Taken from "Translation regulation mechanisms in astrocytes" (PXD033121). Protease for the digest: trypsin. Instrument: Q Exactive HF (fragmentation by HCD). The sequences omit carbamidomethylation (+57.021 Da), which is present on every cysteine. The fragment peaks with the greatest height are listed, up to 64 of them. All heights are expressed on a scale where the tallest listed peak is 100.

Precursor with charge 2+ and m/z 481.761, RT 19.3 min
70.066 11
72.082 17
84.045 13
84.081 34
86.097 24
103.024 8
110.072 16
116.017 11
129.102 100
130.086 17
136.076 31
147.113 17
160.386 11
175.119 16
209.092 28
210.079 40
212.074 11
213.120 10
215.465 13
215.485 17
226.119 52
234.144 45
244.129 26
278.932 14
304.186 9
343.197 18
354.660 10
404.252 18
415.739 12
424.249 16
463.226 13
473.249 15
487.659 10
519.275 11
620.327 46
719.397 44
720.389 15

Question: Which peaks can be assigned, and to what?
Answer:
ion	m/z
y1 +K	147.113
y2 +S	234.144
y4 +GI	404.252
y5 +D	519.275
y6 +T	620.327
y7 +V	719.397
y8++ +K	424.249
b2 +DK	244.129
b3 +V	343.197
y1-H2O	129.102
y1-NH3	130.086
y8-NH3++	415.739
b2-H2O	226.119
prec-NH3++	473.249
immonium V	72.082
immonium K-NH3	84.081
immonium L/I	86.097

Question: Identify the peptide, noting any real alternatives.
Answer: DKVTDGISK (confidence 99%)

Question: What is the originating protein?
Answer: Microtubule-associated protein 2 (Map2, P20357), residues 1530 to 1538.

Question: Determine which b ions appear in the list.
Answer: b2 and b3.